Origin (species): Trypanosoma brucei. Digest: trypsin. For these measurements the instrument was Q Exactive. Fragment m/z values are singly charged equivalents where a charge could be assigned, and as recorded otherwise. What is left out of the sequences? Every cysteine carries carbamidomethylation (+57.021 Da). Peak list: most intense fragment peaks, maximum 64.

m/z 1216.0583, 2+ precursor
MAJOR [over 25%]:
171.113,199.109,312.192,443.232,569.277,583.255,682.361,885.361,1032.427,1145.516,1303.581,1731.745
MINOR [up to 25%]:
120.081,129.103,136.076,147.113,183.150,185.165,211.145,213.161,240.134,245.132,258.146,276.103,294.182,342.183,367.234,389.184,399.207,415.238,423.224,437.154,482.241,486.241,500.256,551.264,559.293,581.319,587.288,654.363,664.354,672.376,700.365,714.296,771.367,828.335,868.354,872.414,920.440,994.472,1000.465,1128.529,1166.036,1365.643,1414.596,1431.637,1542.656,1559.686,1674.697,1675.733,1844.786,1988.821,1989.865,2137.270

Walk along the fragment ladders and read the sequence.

With m/z 1216.0583 and charge 2+, the precursor has a neutral mass of 2430.102 Da.

y ladder, read from the C-terminal end, beginning with water plus a proton (19.018):
y1 147.113: +128.095 = K
y3 423.224: +276.111 = a mass that would fit E + F
y4 583.255: +160.031 = C(+57.02)
y5 714.296: +131.041 = M
y6 828.335: +114.039 = N
y7 885.361: +57.026 = G
y8 1032.427: +147.066 = F
y9 1145.516: +113.089 = L/I
y11 1303.581: +158.065 = a mass that would fit A + S, or G + T
y12 1431.637: +128.056 = Q
y13 1559.686: +128.049 = Q
y14 1674.697: +115.011 = D
From the final y ion to the whole peptide (MH+): 756.41 = an unassigned stretch

With a proton (1.007) as the starting point, the b ladder from the N-terminus reads:
b2 199.109: +198.102 = a mass that would fit P + T
b3 312.192: +113.083 = L/I
b4 443.232: +131.040 = M
b5 500.256: +57.024 = G
b6 587.288: +87.032 = S
b7 700.365: +113.077 = L/I
b9 872.414: +172.049 = a mass that would fit D + G
b10 1000.465: +128.051 = Q
b11 1128.529: +128.064 = Q

From b 700.365, y 1674.697 and the neutral mass: 57.05 = G

That gives (198.102 Da)LMGSLGDQQ(158.065 Da)LFGNMC(276.111 Da)K; these steps do not settle the rest. Mass does not tell L from I, so L stands for either.

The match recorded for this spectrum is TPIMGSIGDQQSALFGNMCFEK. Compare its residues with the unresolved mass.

198.102 Da is TP, whose residues add up to 198.100.
158.065 Da is SA, whose residues add up to 158.069.
276.111 Da is FE, whose residues add up to 276.111.
The peptide's calculated mass is 2430.102 Da.

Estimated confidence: 99%
Interpreted peaks:
- y1, 147.113
- y3, 423.224
- y4, 583.255
- y5, 714.296
- y6, 828.335
- y7, 885.361
- y8, 1032.427
- y9, 1145.516
- y11, 1303.581
- y12, 1431.637
- y13, 1559.686
- y14, 1674.697
- y15, 1731.745
- b2, 199.109
- b3, 312.192
- b4, 443.232
- b5, 500.256
- b6, 587.288
- b7, 700.365
- b9, 872.414
- b10, 1000.465
- b11, 1128.529
- y1-H2O, 129.103
- y2-H2O, 258.146
- y12-NH3, 1414.596
- y13-NH3, 1542.656
- b3-H2O, 294.182
- b5-H2O, 482.241
- b6-H2O, 569.277
- b7-H2O, 682.361
- a2, 171.113
- a4, 415.238
- a6, 559.293
- a7, 672.376
- internal-PI-CO, 183.150
- internal-PI, 211.145
- internal-IM, 245.132
- internal-MGS, 276.103
- internal-PIM, 342.183
- internal-IMGS, 389.184
- internal-PIMG, 399.207
- internal-PIMGS, 486.241
- imm F, 120.081